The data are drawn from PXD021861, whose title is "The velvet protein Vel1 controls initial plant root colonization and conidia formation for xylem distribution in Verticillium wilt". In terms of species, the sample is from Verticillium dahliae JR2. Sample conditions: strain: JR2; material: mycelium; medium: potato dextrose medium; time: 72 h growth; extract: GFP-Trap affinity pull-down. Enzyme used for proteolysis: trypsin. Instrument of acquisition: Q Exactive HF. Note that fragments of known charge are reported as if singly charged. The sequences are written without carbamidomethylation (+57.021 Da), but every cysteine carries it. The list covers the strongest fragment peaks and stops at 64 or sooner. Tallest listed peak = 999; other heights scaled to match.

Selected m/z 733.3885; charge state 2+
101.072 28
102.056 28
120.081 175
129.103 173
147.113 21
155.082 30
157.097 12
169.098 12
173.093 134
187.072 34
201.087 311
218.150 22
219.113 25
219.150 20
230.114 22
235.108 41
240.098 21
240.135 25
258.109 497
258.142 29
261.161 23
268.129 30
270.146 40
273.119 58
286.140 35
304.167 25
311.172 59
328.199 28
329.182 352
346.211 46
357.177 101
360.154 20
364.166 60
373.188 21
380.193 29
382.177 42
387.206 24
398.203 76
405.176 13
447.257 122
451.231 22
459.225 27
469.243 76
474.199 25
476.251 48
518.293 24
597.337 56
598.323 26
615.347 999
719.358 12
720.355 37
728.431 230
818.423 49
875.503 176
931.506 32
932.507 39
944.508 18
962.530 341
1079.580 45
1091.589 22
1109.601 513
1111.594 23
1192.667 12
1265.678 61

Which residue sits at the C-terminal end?
Lysine, K.

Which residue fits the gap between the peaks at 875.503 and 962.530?
The gap equals 87.027 and corresponds to serine (S), which has a residue mass of 87.032.

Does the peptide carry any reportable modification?
Negative.

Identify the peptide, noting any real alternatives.
AEGVFSFLPATQAK
Confidence: 99%

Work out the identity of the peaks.
147.11 [y1], 218.15 [y2], 346.21 [y3], 447.26 [y4], 518.29 [y5], 615.35 [y6], 728.43 [y7], 875.50 [y8], 962.53 [y9], 1109.60 [y10], 201.09 [b2], 258.11 [b3], 357.18 [b4], 129.10 [y1-H2O], 328.20 [y3-H2O], 329.18 [y3-NH3], 597.34 [y6-H2O], 598.32 [y6-NH3], 1091.59 [y10-H2O], 240.10 [b3-H2O], 173.09 [a2], 230.11 [a3], 157.10 [int. GV], 169.10 [int. PA], 187.07 [int. EG], 235.11 [int. FS], 261.16 [int. FL], 268.13 [int. EGV-H2O], 270.15 [int. PAT], 286.14 [int. EGV], 304.17 [int. GVF], 364.17 [int. FSF-H2O], 382.18 [int. FSF], 398.20 [int. PATQ], 469.24 [int. PATQA], 101.07 [immonium Q], 102.06 [immonium E], 120.08 [immonium F]